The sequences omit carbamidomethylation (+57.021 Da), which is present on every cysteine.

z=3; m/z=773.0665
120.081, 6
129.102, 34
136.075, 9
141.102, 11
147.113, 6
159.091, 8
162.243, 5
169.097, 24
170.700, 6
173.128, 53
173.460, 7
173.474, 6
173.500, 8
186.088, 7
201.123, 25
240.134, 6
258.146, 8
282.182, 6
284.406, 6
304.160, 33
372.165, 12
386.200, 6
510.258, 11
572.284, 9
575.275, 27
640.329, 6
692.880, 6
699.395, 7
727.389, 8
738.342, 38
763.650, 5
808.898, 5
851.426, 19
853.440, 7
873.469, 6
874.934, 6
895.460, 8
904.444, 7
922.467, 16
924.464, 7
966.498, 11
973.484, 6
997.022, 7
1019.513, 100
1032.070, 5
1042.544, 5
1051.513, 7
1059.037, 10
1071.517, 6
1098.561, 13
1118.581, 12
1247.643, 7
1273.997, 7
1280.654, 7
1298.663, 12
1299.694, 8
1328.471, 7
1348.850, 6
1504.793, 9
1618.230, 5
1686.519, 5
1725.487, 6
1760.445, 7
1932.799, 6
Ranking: {"SLGQWLQEEKVPAIYGVDT(+27.99)R": "85%"}
Calculated monoisotopic mass: 2316.1750 Da
Backbone bonds with an ion: 13 of 19
Protein's organism: Mus musculus
Order not shown by the fragments: S1-L2, L6-Q7, G16-D18, T19-R20
Explained peaks: 136.075 [Y immonium], 141.102 [PA-CO internal], 159.091 [W immonium], 169.097 [PA internal], 173.128 [a2], 186.088 [GQ internal], 201.123 [b2], 240.134 [b3-H2O], 258.146 [b3], 282.182 [PAI internal], 304.160 [y2], 372.165 [GQW internal], 386.200 [b4], 510.258 [y9++], 572.284 [b5], 575.275 [y5], 738.342 [y6], 851.426 [y7], 873.469 [y15++], 904.444 [y8-H2O], 922.467 [y8], 924.464 [b8-H2O], 966.498 [y16++], 1019.513 [y9], 1059.037 [y18++], 1071.517 [b9], 1118.581 [y10], 1280.654 [b11-H2O], 1298.663 [b11], 1504.793 [y13]

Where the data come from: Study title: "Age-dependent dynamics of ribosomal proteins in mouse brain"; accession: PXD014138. The sample material stems from Mus musculus. Sample conditions: strain: CD-1 IGS. The digest was prepared with trypsin. Instrument of acquisition: Orbitrap Fusion.